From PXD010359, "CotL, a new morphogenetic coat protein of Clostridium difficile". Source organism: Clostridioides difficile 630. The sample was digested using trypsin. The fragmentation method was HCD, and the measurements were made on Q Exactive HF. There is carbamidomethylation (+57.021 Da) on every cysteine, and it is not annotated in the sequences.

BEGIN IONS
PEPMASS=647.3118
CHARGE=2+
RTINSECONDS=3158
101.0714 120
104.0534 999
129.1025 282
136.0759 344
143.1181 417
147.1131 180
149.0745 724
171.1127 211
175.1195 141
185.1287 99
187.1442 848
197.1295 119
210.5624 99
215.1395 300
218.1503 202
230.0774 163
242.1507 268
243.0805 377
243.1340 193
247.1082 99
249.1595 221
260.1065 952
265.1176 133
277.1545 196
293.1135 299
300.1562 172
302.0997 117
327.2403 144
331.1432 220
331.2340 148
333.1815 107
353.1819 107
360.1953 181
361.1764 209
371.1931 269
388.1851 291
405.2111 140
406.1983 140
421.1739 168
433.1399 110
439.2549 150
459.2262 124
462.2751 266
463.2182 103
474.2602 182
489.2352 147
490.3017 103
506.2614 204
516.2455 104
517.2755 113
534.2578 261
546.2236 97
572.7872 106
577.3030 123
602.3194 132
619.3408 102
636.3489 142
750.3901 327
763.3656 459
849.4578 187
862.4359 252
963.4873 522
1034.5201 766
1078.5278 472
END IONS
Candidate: MQATVDADMLAK
Conf.: 99%
Mods: none
Calculated monoisotopic mass: 1292.6105 Da
Share of listed intensity explained: 39%
Bonds covered: 9 of 11
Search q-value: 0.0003
Protein: Phosphate butyryltransferase (Phosphotransbutyrylase) (ptb1, Q189Q9)
Protein positions: 187-198
Observed mass: 1292.609 Da
Stretches of unproven order: M1-Q2, D6-A7
Interpreted peaks:
y1: 147.1131
y2: 218.1503
y3: 331.2340
y4: 462.2751
y5: 577.3030
y7: 763.3656
y8: 862.4359
y9: 963.4873
y10: 1034.5201
b2: 260.1065
b3: 331.1432
y1-H2O: 129.1025
y11-H2O++: 572.7872
b2-NH3: 243.0805
int(DAD): 302.0997
int(DADM): 433.1399
immonium Q: 101.0714
immonium M: 104.0534